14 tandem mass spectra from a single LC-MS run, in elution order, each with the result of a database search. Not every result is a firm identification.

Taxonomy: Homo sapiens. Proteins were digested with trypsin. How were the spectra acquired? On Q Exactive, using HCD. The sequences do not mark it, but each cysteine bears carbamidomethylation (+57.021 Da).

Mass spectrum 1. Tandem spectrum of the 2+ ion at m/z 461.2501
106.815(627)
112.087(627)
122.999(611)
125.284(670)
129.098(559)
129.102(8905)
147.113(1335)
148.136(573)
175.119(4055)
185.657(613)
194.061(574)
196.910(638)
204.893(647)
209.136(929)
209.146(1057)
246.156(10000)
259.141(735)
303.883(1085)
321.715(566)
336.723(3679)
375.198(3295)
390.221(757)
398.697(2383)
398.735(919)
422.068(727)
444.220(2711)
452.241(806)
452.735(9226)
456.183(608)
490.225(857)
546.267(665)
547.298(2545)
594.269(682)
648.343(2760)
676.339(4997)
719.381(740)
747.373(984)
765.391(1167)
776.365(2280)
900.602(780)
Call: KFRDEAR
Est. probability: 0.98
Other candidates: -
Backbone bonds with an ion: 4 of 6; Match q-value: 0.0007; Organism: Homo sapiens
Annotated peaks:
112.087 → immonium R-17
175.119 → y1
246.156 → y2
259.141 → b2-17
375.198 → y3
452.241 → prec-18^2+
452.735 → prec-17^2+
490.225 → y4
547.298 → b4
648.343 → a5
676.339 → b5
719.381 → a6
747.373 → b6
776.365 → y6-17

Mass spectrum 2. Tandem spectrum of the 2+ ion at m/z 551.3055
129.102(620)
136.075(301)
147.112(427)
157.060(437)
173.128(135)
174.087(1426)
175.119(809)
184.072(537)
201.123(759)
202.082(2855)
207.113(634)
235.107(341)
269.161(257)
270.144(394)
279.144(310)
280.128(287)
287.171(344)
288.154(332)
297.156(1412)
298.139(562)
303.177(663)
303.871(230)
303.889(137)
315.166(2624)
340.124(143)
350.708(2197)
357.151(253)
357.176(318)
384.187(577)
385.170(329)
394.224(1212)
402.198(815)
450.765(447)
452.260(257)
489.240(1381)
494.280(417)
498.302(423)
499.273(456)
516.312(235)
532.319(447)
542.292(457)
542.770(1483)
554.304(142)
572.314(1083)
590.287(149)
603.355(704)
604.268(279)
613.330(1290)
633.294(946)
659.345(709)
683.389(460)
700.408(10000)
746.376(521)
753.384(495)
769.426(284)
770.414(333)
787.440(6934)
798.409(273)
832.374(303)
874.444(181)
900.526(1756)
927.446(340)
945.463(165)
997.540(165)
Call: NSLSPATQRK
Est. probability: 0.99
Other candidates: -
Backbone bonds with an ion: 7 of 9; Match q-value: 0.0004; Organism: Homo sapiens
Annotated peaks:
129.102 → y1-18
147.112 → y1
173.128 → SL-28 internal
174.087 → a2
184.072 → b2-18
201.123 → SL internal
202.082 → b2
270.144 → PAT internal
287.171 → a3
288.154 → SLS internal
297.156 → b3-18
298.139 → b3-17
315.166 → b3
350.708 → y6^2+
357.176 → SPAT internal
384.187 → b4-18
385.170 → b4-17
394.224 → y7^2+
402.198 → b4
450.765 → y8^2+
494.280 → y9^2+
532.319 → y4
542.292 → prec-18^2+
554.304 → PATQR internal
603.355 → y5
700.408 → y6
769.426 → y7-18
770.414 → y7-17
787.440 → y7
900.526 → y8

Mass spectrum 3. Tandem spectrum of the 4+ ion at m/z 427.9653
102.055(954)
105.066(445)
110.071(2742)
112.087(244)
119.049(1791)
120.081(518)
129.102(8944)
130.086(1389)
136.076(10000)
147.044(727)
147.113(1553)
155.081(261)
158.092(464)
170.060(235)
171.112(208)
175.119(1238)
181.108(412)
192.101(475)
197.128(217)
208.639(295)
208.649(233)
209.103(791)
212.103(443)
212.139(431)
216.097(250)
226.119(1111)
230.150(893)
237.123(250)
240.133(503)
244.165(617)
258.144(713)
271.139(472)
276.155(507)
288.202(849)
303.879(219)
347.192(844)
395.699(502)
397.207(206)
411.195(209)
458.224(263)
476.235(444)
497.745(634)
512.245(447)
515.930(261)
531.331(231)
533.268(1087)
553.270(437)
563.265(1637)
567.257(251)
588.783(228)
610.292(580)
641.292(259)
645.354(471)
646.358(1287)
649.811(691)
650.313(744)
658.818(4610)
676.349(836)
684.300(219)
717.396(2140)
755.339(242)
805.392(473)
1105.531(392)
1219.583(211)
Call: YTKPNGDKELSEAEK
Est. probability: 0.99
Other candidates: -
Backbone bonds with an ion: 11 of 14; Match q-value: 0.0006; Organism: Homo sapiens
Annotated peaks:
102.055 → immonium E
129.102 → y1-18
130.086 → y1-17
136.076 → immonium Y
147.113 → y1
212.103 → PN internal
212.139 → TK-18 internal
230.150 → TK internal
237.123 → a2
258.144 → y2-18
276.155 → y2
347.192 → y3
458.224 → y4-18
476.235 → y4
512.245 → PNGDK internal
515.930 → y14^3+
553.270 → y10^2+
563.265 → y5
610.292 → y11^2+
641.292 → PNGDKE internal
649.811 → y12-18^2+
650.313 → y12-18^2+ iso1
658.818 → y12^2+
676.349 → y6
805.392 → y7
1105.531 → y10
1219.583 → y11

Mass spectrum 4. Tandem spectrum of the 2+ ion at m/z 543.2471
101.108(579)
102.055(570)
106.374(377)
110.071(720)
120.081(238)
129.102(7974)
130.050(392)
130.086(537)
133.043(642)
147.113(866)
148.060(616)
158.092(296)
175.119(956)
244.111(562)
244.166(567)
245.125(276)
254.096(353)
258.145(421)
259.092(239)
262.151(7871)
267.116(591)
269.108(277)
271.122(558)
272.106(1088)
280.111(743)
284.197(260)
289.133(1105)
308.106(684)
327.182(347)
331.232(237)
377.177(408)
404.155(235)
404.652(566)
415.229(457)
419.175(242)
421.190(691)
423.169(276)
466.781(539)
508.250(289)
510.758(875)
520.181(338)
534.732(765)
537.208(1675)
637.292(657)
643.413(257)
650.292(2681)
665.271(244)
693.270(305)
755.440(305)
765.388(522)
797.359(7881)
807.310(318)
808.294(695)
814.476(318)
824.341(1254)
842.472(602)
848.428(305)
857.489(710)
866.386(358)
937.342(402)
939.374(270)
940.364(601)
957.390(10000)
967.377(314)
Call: KCFLCDSR
Est. probability: 0.98
Other candidates: -
Backbone bonds with an ion: 7 of 7; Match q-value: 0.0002
Annotated peaks:
101.108 → a1
120.081 → immonium F
133.043 → immonium C(cam)
158.092 → y1-17
175.119 → y1
245.125 → y2-17
262.151 → y2
269.108 → y4^2+
271.122 → b2-18
272.106 → b2-17
280.111 → CF-28 internal
289.133 → b2
308.106 → CF internal
377.177 → y3
419.175 → b3-17
421.190 → CFL internal
520.181 → y4-17
534.732 → prec-17^2+
537.208 → y4
650.292 → y5
797.359 → y6
807.310 → b6-17
824.341 → b6
939.374 → y7-18
940.364 → y7-17
957.390 → y7

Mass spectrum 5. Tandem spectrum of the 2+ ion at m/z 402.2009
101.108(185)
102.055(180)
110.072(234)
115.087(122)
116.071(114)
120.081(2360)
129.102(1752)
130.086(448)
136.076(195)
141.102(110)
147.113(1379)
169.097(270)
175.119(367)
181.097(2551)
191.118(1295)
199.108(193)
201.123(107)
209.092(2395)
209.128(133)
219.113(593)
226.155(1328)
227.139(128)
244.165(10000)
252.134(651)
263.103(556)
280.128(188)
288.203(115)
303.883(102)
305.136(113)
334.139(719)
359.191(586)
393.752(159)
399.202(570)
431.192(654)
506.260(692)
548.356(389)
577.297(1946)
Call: EPAFDPK
Est. probability: 0.99
Other candidates: -
Backbone bonds with an ion: 5 of 6; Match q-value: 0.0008; Organism: Homo sapiens
Annotated peaks:
101.108 → immonium K
102.055 → a1
120.081 → immonium F
129.102 → y1-18
130.086 → y1-17
141.102 → PA-28 internal
147.113 → y1
169.097 → PA internal
191.118 → AF-28 internal
199.108 → a2
209.092 → b2-18
219.113 → AF internal
226.155 → y2-18
227.139 → y2-17
244.165 → y2
263.103 → FD internal
280.128 → b3-18
334.139 → AFD internal
359.191 → y3
431.192 → PAFD internal
506.260 → y4
577.297 → y5

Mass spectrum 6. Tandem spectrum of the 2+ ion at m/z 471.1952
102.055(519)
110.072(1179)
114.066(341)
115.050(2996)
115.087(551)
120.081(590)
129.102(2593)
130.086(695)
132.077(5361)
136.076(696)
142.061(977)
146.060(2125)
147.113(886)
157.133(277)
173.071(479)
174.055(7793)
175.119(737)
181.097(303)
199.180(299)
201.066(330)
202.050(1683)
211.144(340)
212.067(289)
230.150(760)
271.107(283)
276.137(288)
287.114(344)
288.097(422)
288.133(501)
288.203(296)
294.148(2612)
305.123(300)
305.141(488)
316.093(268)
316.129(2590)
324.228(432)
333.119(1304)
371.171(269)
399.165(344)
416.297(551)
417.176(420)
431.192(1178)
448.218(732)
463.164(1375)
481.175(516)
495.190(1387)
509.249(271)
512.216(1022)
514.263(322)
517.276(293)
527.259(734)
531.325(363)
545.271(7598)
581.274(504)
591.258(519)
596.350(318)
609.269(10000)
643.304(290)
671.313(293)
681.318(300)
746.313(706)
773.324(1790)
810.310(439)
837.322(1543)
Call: NMSASEM(ox)R
Est. probability: 0.55
Other candidates: -
Annotated peaks:
102.055 → immonium E
175.119 → y1
305.123 → a3
305.141 → y5^2+
316.093 → b3-17
333.119 → b3
545.271 → y5-64
591.258 → y5-18
609.269 → y5
810.310 → y7-17

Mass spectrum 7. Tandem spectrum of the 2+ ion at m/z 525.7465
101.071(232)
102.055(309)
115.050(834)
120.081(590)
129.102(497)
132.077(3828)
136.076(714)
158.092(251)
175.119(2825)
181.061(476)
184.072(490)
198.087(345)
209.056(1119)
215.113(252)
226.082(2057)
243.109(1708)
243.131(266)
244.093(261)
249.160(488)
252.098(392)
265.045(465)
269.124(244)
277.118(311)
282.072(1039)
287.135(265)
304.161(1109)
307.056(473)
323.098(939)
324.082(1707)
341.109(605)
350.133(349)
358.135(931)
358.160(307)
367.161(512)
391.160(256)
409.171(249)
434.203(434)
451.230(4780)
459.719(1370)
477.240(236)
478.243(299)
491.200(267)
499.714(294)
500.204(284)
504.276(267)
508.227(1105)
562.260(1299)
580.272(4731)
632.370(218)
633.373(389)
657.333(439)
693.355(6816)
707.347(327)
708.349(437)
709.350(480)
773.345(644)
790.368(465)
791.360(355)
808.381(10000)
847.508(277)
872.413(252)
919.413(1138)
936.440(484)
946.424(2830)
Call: NQDLEFER
Est. probability: 0.99
Other candidates: -
Backbone bonds with an ion: 7 of 7; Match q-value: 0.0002; Organism: Homo sapiens
Annotated peaks:
101.071 → immonium Q
102.055 → immonium E
120.081 → immonium F
158.092 → y1-17
175.119 → y1
215.113 → a2
226.082 → b2-17
243.109 → b2
244.093 → QD internal
277.118 → EF internal
287.135 → y2-17
304.161 → y2
341.109 → b3-17
358.135 → b3
358.160 → DLE internal
434.203 → y3-17
451.230 → y3
459.719 → y7-18^2+
562.260 → y4-18
580.272 → y4
693.355 → y5
790.368 → y6-18
791.360 → y6-17
808.381 → y6
919.413 → y7-17
936.440 → y7

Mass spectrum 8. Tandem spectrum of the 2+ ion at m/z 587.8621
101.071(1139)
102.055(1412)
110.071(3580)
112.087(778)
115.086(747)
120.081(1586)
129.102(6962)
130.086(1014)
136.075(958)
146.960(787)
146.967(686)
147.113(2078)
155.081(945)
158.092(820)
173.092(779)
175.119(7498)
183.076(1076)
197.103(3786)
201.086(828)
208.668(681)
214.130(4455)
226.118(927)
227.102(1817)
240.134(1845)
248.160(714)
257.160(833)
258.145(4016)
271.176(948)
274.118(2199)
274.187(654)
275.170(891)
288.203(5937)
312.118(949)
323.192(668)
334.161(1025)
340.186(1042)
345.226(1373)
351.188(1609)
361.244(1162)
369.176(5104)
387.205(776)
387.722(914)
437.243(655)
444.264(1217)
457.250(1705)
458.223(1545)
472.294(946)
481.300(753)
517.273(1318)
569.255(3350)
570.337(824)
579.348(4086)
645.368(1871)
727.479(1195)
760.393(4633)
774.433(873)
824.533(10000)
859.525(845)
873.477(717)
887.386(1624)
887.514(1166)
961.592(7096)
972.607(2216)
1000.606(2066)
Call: GRHPGVIGLLR
Est. probability: 0.99
Other candidates: -
Backbone bonds with an ion: 6 of 10; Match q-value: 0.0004; Organism: Homo sapiens
Annotated peaks:
110.071 → immonium H
112.087 → immonium R-17
155.081 → PG internal
158.092 → y1-17
175.119 → y1
197.103 → b2-17
214.130 → b2
271.176 → y2-17
288.203 → y2
323.192 → a3
334.161 → b3-17
351.188 → b3
387.722 → b8^2+
444.264 → b9^2+
481.300 → y9^2+
579.348 → prec-17^2+
727.479 → y7
774.433 → b8
824.533 → y8
859.525 → a9
887.514 → b9
961.592 → y9
972.607 → a10
1000.606 → b10

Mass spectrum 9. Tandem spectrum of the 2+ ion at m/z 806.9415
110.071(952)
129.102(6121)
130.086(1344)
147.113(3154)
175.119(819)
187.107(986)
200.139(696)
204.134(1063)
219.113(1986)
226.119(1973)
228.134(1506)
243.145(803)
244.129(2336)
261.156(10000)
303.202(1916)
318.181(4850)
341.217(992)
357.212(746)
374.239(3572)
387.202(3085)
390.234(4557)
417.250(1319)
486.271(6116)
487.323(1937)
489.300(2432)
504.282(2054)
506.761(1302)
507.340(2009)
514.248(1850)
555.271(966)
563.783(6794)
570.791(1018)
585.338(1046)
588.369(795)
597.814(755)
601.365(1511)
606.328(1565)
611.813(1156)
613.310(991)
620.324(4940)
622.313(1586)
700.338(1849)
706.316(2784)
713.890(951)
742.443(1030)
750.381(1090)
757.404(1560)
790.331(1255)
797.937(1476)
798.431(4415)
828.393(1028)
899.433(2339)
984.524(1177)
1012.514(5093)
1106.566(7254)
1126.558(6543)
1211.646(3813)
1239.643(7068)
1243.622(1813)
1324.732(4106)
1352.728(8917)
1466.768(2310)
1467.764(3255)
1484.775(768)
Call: VSGQGRDQALNLLNK
Est. probability: 0.99
Other candidates: -
Backbone bonds with an ion: 11 of 14; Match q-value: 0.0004; Organism: Homo sapiens
Annotated peaks:
129.102 → y1-18
130.086 → y1-17
147.113 → y1
187.107 → b2
200.139 → LN-28 internal
226.119 → b3-18
228.134 → LN internal
243.145 → y2-18
244.129 → b3
261.156 → y2
341.217 → LNL internal
357.212 → y3-17
374.239 → y3
487.323 → y4
506.761 → b10^2+
555.271 → b11-17^2+
563.783 → b11^2+
601.365 → y5
611.813 → b12-17^2+
620.324 → b12^2+
700.338 → b7
713.890 → y13^2+
757.404 → y14^2+
797.937 → prec-18^2+
798.431 → prec-17^2+
828.393 → b8
899.433 → b9
984.524 → a10
1012.514 → b10
1126.558 → b11
1211.646 → a12
1239.643 → b12
1324.732 → a13
1352.728 → b13
1466.768 → b14
1467.764 → b14 iso1

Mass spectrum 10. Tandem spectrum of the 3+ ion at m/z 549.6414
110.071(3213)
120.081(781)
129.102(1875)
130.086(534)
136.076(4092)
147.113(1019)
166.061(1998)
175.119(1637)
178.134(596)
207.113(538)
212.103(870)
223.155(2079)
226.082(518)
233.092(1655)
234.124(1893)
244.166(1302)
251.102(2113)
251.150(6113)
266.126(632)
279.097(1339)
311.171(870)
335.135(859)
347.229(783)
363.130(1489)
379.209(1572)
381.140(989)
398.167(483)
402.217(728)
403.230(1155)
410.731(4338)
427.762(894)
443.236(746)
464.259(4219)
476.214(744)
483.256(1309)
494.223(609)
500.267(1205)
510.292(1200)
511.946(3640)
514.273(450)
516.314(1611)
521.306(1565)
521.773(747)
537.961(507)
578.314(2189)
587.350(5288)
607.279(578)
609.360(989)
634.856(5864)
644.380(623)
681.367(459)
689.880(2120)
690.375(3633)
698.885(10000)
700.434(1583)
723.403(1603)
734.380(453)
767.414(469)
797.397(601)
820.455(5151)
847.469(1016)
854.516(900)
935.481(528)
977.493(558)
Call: LHQLLDLSGRAPGGGR
Est. probability: 0.99
Other candidates: -
Backbone bonds with an ion: 9 of 15; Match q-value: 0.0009; Organism: Homo sapiens
Annotated peaks:
110.071 → immonium H
175.119 → y1
212.103 → PGG internal
223.155 → a2
251.150 → b2
266.126 → HQ internal
379.209 → b3
443.236 → y5
464.259 → y10^2+
511.946 → y15^3+
514.273 → y6
521.773 → y11^2+
578.314 → y12^2+
634.856 → y13^2+
689.880 → y14-18^2+
690.375 → y14-17^2+
698.885 → y14^2+
767.414 → y15^2+
797.397 → y9-17

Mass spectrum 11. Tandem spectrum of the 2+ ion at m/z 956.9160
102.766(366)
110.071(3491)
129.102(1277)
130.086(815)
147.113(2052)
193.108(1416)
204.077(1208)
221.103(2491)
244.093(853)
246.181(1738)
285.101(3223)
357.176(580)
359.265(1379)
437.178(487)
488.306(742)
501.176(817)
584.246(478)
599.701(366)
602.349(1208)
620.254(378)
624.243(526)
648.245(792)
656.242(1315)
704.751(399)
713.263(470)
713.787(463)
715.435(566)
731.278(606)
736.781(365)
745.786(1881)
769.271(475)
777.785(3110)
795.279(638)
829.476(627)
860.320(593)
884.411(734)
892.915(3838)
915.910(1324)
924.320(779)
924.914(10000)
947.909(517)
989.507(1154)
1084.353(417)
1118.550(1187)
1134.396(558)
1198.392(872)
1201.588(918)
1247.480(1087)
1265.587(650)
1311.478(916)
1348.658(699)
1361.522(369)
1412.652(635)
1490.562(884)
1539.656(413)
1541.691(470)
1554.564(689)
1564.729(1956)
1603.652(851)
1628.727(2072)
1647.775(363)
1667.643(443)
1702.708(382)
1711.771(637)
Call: HM(ox)SEFM(ox)ECNLNELVK
Est. probability: 0.99
Other candidates: -
Backbone bonds with an ion: 13 of 14; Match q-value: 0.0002; Organism: Homo sapiens
Annotated peaks:
110.071 → immonium H
129.102 → y1-18
130.086 → y1-17
147.113 → y1
221.103 → b2-64
244.093 → NE internal
246.181 → y2
285.101 → b2
357.176 → LNE internal
359.265 → y3
437.178 → b4-64
488.306 → y4
501.176 → b4
584.246 → b5-64
599.701 → b9^2+
602.349 → y5
648.245 → b5
656.242 → b10^2+
704.751 → b11-17^2+
713.263 → b11^2+
715.435 → y6
731.278 → b6-64
769.271 → b12-17^2+
777.785 → b12^2+
795.279 → b6
829.476 → y7
860.320 → b7-64
924.320 → b7
924.914 → prec-64^2+
947.909 → prec-18^2+
989.507 → y8
1084.353 → b8
1118.550 → y9
1134.396 → b9-64
1198.392 → b9
1201.588 → y10-64
1247.480 → b10-64
1265.587 → y10
1311.478 → b10
1348.658 → y11-64
1361.522 → b11-64
1412.652 → y11
1490.562 → b12-64
1541.691 → y12
1554.564 → b12
1564.729 → y13-64
1603.652 → b13-64
1628.727 → y13
1667.643 → b13
1702.708 → b14-64
1711.771 → y14-64

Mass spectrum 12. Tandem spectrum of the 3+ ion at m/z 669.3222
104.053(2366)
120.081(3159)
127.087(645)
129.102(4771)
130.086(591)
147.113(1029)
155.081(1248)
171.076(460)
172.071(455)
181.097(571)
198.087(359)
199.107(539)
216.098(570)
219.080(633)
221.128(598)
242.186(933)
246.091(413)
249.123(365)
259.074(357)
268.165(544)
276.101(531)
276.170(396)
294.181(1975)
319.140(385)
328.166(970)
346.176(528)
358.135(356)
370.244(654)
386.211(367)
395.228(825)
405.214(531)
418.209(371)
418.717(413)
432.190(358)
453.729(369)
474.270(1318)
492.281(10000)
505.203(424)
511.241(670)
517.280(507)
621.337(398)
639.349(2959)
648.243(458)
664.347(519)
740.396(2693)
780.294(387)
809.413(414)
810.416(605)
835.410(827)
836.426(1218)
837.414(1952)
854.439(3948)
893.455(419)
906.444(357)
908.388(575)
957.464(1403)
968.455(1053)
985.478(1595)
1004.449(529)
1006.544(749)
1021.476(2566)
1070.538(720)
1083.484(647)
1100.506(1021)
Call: LKQM(ox)FGNADMNTFPTFK
Est. probability: 0.99
Other candidates: -
Backbone bonds with an ion: 14 of 16; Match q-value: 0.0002; Organism: Homo sapiens
Annotated peaks:
104.053 → immonium M
120.081 → immonium F
129.102 → y1-18
130.086 → y1-17
147.113 → y1
172.071 → GN internal
181.097 → PT-18 internal
198.087 → NT-18 internal
199.107 → PT internal
216.098 → NT internal
221.128 → TF-28 internal
242.186 → b2
246.091 → MN internal
249.123 → TF internal
276.101 → QM(ox) internal
276.170 → y2-18
294.181 → y2
319.140 → FGN internal
328.166 → TFP-18 internal
346.176 → TFP internal
358.135 → GNAD internal
370.244 → b3
395.228 → y3
418.209 → b7^2+
418.717 → y7-18^2+
453.729 → b8^2+
474.270 → y4-18
492.281 → y4
511.241 → b9^2+
517.280 → b4
621.337 → y5-18
639.349 → y5
664.347 → b5
740.396 → y6
835.410 → b7
836.426 → y7-18
837.414 → y7-17
854.439 → y7
906.444 → b8
968.455 → y8-17
985.478 → y8
1004.449 → b9-17
1021.476 → b9
1083.484 → y9-17
1100.506 → y9

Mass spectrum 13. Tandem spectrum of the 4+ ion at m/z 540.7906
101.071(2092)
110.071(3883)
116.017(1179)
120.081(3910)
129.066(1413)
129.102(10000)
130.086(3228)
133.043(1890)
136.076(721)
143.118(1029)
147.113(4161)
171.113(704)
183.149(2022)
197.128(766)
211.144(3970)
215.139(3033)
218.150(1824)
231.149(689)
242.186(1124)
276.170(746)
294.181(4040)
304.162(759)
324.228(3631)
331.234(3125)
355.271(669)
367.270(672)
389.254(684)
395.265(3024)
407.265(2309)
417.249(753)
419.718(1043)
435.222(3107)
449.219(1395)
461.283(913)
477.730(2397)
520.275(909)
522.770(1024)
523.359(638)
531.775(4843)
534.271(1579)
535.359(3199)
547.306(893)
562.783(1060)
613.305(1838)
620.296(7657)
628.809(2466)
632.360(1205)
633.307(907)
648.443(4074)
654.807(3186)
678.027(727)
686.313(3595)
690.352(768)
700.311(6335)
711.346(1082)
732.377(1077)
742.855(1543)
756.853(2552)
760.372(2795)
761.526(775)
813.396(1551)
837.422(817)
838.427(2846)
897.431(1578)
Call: GAAQREFHGLGDCIIKIFK
Est. probability: 0.99
Other candidates: -
Backbone bonds with an ion: 14 of 18; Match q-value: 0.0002; Organism: Homo sapiens
Annotated peaks:
101.071 → a2
110.071 → immonium H
120.081 → immonium F
129.066 → b2
129.102 → y1-18
130.086 → y1-17
133.043 → immonium C(cam)
143.118 → GL-28 internal
147.113 → y1
171.113 → GL internal
242.186 → IK internal
276.170 → y2-18
294.181 → y2
355.271 → IIK internal
389.254 → y3-18
407.265 → y3
449.219 → b8^2+
461.283 → y7^2+
477.730 → b9^2+
534.271 → b10^2+
535.359 → y4
547.306 → y9^2+
562.783 → b11^2+
613.305 → b6
620.296 → b12^2+
632.360 → y11^2+
648.443 → y5
678.027 → y17^3+
700.311 → b13^2+
732.377 → a7
756.853 → b14^2+
760.372 → b7
761.526 → y6
813.396 → b15^2+
897.431 → b8

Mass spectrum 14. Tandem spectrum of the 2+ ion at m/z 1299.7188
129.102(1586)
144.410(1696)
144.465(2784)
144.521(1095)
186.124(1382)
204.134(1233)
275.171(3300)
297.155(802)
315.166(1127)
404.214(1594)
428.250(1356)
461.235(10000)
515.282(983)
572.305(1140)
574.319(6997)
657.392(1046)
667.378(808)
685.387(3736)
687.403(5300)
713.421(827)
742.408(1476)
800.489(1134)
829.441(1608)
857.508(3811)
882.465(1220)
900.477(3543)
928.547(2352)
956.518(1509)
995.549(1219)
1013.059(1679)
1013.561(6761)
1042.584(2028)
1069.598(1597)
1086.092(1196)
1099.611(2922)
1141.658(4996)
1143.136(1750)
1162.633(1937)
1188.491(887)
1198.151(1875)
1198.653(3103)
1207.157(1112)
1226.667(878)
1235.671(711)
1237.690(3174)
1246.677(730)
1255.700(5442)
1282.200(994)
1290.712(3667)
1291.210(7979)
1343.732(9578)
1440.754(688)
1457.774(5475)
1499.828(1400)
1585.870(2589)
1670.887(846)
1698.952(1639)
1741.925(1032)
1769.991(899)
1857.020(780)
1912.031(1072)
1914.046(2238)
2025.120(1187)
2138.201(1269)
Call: GKELSGLGSALKNPFGNAGLLLGEAGK
Est. probability: 0.99
Other candidates: -
Backbone bonds with an ion: 25 of 26; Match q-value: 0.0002; Organism: Homo sapiens
Annotated peaks:
129.102 → y1-18
186.124 → b2
204.134 → y2
275.171 → y3
297.155 → b3-18
315.166 → b3
404.214 → y4
428.250 → b4
461.235 → y5
515.282 → b5
572.305 → b6
574.319 → y6
657.392 → a7
667.378 → b7-18
685.387 → b7
687.403 → y7
742.408 → b8
800.489 → y8
829.441 → b9
857.508 → y9
882.465 → b10-18
900.477 → b10
928.547 → y10
956.518 → b20^2+
995.549 → b11-18
1013.059 → b21^2+
1013.561 → b11
1042.584 → y11
1069.598 → b22^2+
1086.092 → y23^2+
1099.611 → y12
1141.658 → b12
1162.633 → b24^2+
1198.151 → b25^2+
1198.653 → y25-17^2+
1207.157 → y25^2+
1226.667 → b26^2+
1237.690 → b13-18
1246.677 → y13
1255.700 → b13
1290.712 → prec-18^2+
1291.210 → prec-17^2+
1343.732 → y14
1440.754 → y15-17
1457.774 → y15
1499.828 → b15
1585.870 → y16
1670.887 → b17
1698.952 → y17
1741.925 → b18
1769.991 → y18
1857.020 → y19
1912.031 → b20
1914.046 → y20
2025.120 → b21
2138.201 → b22